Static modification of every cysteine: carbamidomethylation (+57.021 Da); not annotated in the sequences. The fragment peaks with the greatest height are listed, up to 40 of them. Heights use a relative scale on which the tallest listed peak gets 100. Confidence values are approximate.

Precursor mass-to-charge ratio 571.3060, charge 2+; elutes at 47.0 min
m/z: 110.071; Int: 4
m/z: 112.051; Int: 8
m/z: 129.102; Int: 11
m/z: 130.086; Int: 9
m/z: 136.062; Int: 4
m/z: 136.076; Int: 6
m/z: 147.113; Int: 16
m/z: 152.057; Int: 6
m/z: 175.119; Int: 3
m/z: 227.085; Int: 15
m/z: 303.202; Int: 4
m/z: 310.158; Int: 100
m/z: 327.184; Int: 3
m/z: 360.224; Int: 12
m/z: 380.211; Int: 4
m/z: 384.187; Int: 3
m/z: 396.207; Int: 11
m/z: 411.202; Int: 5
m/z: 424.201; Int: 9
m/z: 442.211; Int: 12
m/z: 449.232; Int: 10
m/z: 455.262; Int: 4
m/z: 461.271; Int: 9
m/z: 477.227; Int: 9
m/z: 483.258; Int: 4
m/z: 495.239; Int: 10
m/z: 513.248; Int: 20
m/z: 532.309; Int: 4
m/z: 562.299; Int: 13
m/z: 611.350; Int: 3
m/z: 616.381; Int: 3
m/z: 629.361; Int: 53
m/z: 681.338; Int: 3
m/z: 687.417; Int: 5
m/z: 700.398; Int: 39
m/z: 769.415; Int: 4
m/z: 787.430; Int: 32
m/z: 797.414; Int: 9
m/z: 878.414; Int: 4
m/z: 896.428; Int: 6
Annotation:
147.11,y1 +K
303.20,y3 +GV
360.22,y4 +G
461.27,y5 +T
532.31,y6 +A
629.36,y7 +P
700.40,y8 +A
787.43,y9 +S
442.21,b2 +K[+226.0776]S
513.25,b3 +A
681.34,b5 +PA
896.43,b8 +TGG
129.10,y1-H2O
130.09,y1-NH3
611.35,y7-H2O
769.42,y9-H2O
424.20,b2-H2O
495.24,b3-H2O
411.20,b7-H2O^2
878.41,b8-H2O
327.18,a1
562.30,prec-H2O^2
384.19,internal PATGG
483.26,internal PATGGV
Best hit: K[+226.0776]SAPATGGVK
Probability correct: 0.90
Monoisotopic mass: 1140.5961 Da
Explained intensity: 59%
Backbone bonds with an ion: 9 of 9
Order taken from the database: none

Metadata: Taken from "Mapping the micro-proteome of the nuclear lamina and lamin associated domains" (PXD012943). Origin (species): Mus musculus. The enzyme used for digestion was trypsin. How were the spectra acquired? On LTQ Orbitrap, using HCD.